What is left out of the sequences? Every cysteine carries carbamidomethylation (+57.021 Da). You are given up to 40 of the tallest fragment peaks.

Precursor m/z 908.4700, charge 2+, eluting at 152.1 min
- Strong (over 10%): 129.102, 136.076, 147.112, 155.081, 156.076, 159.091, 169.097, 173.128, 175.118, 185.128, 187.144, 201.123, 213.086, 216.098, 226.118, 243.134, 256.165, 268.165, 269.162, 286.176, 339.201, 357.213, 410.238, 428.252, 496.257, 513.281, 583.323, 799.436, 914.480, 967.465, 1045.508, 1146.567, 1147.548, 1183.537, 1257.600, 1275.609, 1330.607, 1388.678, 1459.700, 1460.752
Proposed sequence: ATLAALETMDTGKPFLH
Match probability: 0.99
Chemical formula: C81H130N20O25S | Theoretical neutral mass: 1814.9237 Da | Mass error: +1.0 ppm | Explained intensity: 61% | Cleavages seen: 11 of 16 | Protein match: Retinaldehyde dehydrogenase 3 (ALDH1A3, P47895) | Taxon: Homo sapiens | Precursor neutral mass: 1814.925 Da | Residues the ladder does not order: A1-L3, T11-K13, P14-F15
Ions assigned:
ion	m/z
b3-H2O	268.165
y1	156.076
y4	513.281
y10	1146.567
y11	1275.609
y8	914.480
b4	357.213
y12	1388.678
b5-H2O	410.238
y9	1045.508
internal-LA	185.128
y13	1459.700
b4-H2O	339.201
y7	799.436
b5	428.252
b3	286.176
internal-LAA	256.165
y11-H2O	1257.600
y2	269.162
b2-H2O	155.081
internal-LE	243.134

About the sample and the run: Species: Homo sapiens. Recorded for this sample: strain: OVISE; material: cultured cells; genotype: ARID1A mutant with tet-inducible wild-type ARID1A; treatment: vehicle (DMSO); time: 96 h; medium: RPMI 1640 with 10% fetal calf serum. Fragmentation = HCD.